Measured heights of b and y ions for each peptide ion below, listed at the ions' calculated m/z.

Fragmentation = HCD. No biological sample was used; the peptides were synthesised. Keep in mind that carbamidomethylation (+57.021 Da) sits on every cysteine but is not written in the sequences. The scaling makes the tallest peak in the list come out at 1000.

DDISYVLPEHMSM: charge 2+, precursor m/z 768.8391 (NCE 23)
150.058 ... 30 [y1]
231.061 ... 40 [b2]
237.090 ... 30 [y2]
344.145 ... 150 [b3]
431.177 ... 140 [b4]
505.190 ... 40 [y4]
594.241 ... 80 [b5]
597.270 ... 20 [y10^2+]
634.232 ... 20 [y5]
653.812 ... 30 [y11^2+]
693.309 ... 330 [b6]
694.314 ... 70 [b12^2+]
731.285 ... 1000 [y6]
806.393 ... 180 [b7]
844.369 ... 480 [y7]
943.438 ... 280 [y8]
1106.501 ... 120 [y9]
1193.533 ... 150 [y10]
1300.588 ... 10 [b11]

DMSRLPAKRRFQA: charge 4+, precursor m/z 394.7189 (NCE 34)
245.608 ... 20 [b4^2+]
247.075 ... 20 [b2]
325.195 ... 40 [y8^3+]
403.243 ... 60 [y6^2+]
414.923 ... 80 [y10^3+]
438.762 ... 120 [y7^2+]
443.934 ... 1000 [y11^3+]
487.288 ... 440 [y8^2+]
487.614 ... 260 [y12^3+]
490.208 ... 60 [b4]
521.283 ... 20 [y4]
543.830 ... 100 [y9^2+]

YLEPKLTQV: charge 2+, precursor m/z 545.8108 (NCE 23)
118.086 ... 90 [y1]
246.145 ... 50 [y2]
277.155 ... 860 [b2]
343.216 ... 10 [y6^2+]
347.193 ... 30 [y3]
406.197 ... 360 [b3]
407.737 ... 20 [y7^2+]
423.242 ... 10 [b7^2+]
464.279 ... 20 [y8^2+]
487.271 ... 110 [b8^2+]
588.372 ... 30 [y5]
685.424 ... 1000 [y6]
744.429 ... 40 [b6]
814.467 ... 900 [y7]
845.477 ... 100 [b7]
927.551 ... 110 [y8]
973.535 ... 150 [b8]

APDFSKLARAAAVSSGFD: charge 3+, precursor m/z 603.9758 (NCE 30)
134.045 ... 480 [y1]
169.097 ... 60 [b2]
281.113 ... 330 [y2]
284.124 ... 90 [b3]
338.135 ... 30 [y3]
425.167 ... 10 [y4]
431.193 ... 60 [b4]
512.199 ... 20 [y5]
518.225 ... 30 [b5]
529.293 ... 10 [b10^2+]
564.812 ... 120 [b11^2+]
600.330 ... 400 [b12^2+]
646.320 ... 30 [b6]
649.864 ... 370 [b13^2+]
693.380 ... 200 [b14^2+]
736.896 ... 130 [b15^2+]
759.404 ... 20 [b7]
765.407 ... 1000 [b16^2+]
821.415 ... 20 [y16^2+]
830.441 ... 20 [b8]
838.941 ... 110 [b17^2+]
1057.579 ... 10 [b10]
1128.616 ... 20 [b11]
1199.653 ... 20 [b12]
1298.722 ... 10 [b13]
1529.807 ... 20 [b16]

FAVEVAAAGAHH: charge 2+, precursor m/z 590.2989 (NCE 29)
156.077 ... 110 [y1]
219.113 ... 920 [b2]
293.136 ... 110 [y2]
318.181 ... 350 [b3]
364.173 ... 50 [y3]
421.194 ... 220 [y4]
431.712 ... 60 [y9^2+]
447.224 ... 330 [b4]
481.246 ... 210 [y10^2+]
492.231 ... 320 [y5]
546.292 ... 150 [b5]
563.268 ... 560 [y6]
617.329 ... 90 [b6]
634.306 ... 1000 [y7]
733.374 ... 550 [y8]
862.417 ... 600 [y9]
961.485 ... 290 [y10]

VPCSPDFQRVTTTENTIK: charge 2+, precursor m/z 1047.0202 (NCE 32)
147.113 ... 333 [y1]
260.197 ... 333 [y2]
357.159 ... 333 [b3]
361.245 ... 333 [y3]
444.191 ... 333 [b4]
475.287 ... 333 [y4]
656.271 ... 167 [b6]
705.378 ... 167 [y6]
866.902 ... 333 [b15^2+]
917.425 ... 333 [b16^2+]
997.486 ... 1000 [y17^2+]

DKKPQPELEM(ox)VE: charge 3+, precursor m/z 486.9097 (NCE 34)
148.060 ... 1000 [y1]
244.129 ... 90 [b2]
247.129 ... 110 [y2]
372.224 ... 40 [b3]
412.219 ... 70 [b7^2+]
468.761 ... 180 [b8^2+]
469.277 ... 80 [b4]
533.282 ... 300 [b9^2+]
597.336 ... 60 [b5]
606.800 ... 120 [b10^2+]
656.334 ... 10 [b11^2+]
823.431 ... 30 [b7]
936.515 ... 20 [b8]
1065.557 ... 30 [b9]